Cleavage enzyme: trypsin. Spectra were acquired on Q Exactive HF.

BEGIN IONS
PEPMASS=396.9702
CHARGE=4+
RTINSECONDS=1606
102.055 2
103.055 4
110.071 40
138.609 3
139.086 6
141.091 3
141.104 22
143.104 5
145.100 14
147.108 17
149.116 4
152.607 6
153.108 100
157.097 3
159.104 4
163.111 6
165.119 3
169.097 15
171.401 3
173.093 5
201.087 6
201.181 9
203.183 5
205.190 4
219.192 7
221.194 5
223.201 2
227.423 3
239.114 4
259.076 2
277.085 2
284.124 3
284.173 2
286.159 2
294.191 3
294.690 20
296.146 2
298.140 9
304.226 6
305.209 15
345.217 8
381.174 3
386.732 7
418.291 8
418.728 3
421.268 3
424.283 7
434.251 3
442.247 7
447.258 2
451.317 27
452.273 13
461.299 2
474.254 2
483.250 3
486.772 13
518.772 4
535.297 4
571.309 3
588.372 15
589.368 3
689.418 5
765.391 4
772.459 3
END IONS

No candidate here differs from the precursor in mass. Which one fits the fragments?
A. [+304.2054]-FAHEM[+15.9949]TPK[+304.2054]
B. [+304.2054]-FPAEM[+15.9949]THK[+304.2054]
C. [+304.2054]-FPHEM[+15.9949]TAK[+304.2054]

[+304.2054]-FPAEM[+15.9949]THK[+304.2054], candidate B. Match counts for b and y ions: 2 for A, 9 for B and 3 for C.

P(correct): 99%
Peak identities:
102.055,Imm-E
110.071,Imm-H
294.690,y2++
305.209,intact tag
345.217,y3++
386.732,y4-CH4SO++
418.728,y4++
424.283,a1+
451.317,y1+
452.273,b1+
474.254,y5-H2O++
483.250,y5++
486.772,y6-CH4SO++
518.772,y6++
588.372,y2+
689.418,y3+
772.459,y4-CH4SO+